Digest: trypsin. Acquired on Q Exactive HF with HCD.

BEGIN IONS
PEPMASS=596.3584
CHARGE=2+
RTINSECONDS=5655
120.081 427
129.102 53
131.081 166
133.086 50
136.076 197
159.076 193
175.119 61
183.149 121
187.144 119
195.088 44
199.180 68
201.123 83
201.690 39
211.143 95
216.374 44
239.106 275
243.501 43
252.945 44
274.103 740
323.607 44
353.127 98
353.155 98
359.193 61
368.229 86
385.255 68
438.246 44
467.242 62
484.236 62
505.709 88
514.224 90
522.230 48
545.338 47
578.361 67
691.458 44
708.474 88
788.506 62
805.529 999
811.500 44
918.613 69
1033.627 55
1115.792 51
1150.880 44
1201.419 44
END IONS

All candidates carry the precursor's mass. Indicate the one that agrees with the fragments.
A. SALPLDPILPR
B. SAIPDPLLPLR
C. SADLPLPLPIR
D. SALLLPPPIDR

SADLPLPLPIR, option C.

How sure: 99%
Assignments:
- 175.12: y1
- 385.26: y3
- 708.47: y6
- 805.53: y7
- 918.61: y8
- 159.08: b2
- 274.10: b3
- 484.24: b5
- 368.23: y3-NH3
- 578.36: y5-NH3
- 788.51: y7-NH3
- 131.08: a2
- 183.15: int. LP-CO
- 211.14: int. LP